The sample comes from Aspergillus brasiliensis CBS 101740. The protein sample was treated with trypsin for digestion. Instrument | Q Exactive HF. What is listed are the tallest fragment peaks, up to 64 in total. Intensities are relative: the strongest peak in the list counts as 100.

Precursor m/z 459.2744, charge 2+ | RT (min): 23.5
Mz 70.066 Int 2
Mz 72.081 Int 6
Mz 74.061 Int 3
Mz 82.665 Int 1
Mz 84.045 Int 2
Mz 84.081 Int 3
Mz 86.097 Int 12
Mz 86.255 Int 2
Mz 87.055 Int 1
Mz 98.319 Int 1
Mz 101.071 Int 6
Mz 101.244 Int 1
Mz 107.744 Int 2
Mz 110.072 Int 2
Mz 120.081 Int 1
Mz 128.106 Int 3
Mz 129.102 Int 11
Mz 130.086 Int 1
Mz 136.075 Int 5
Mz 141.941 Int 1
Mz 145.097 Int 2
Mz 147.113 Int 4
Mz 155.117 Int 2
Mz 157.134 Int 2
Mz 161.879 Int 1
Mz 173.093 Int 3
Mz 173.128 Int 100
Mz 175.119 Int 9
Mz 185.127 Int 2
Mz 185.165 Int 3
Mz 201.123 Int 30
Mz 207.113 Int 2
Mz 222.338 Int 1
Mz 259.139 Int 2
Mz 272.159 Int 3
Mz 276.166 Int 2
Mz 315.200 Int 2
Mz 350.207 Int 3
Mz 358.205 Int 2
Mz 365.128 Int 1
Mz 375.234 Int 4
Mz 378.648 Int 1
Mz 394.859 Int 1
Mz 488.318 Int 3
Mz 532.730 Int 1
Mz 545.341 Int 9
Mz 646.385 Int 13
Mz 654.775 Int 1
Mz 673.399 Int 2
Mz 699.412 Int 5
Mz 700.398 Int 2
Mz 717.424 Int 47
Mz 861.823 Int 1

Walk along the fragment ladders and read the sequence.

At charge 2+, a precursor m/z of 459.2744 gives a neutral mass of 916.534 Da.

Starting from water plus a proton (19.018), the y series reads from the C-terminus:
y1 175.119: +156.101 = R
y2 276.166: +101.047 = T
y3 375.234: +99.068 = V
y4 488.318: +113.084 = L/I
y5 545.341: +57.023 = G
y6 646.385: +101.044 = T
y7 717.424: +71.039 = A
Subtract the last y ion from the whole peptide (MH+): 200.12 = a gap, perhaps L/I + S, or T + V

b ladder, starting at 1.007 for a proton, read from the N-terminus:
b2 201.123: +200.116 = a gap, perhaps L/I + S, or T + V
b3 272.159: +71.036 = A

Reading, N- to C-terminus: [200.116 Da]ATGLVTR (unresolved stretches are given as masses). I and L are not distinguished.

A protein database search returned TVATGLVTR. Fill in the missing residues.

Gap 200.116 -> TV (200.116)
Total: 916.534 Da calculated, 916.534 Da from the precursor.

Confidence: 99%
Identified fragments: {"72.081": "immonium V", "74.061": "a1", "86.097": "immonium L/I", "145.097": "internal-AT-CO", "173.093": "internal-AT", "173.128": "a2", "175.119": "y1", "201.123": "b2", "259.139": "y2-NH3", "272.159": "b3", "276.166": "y2", "350.207": "y7-H2O(2+)", "358.205": "y3-NH3", "375.234": "y3", "488.318": "y4", "545.341": "y5", "646.385": "y6", "699.412": "y7-H2O", "700.398": "y7-NH3", "717.424": "y7"}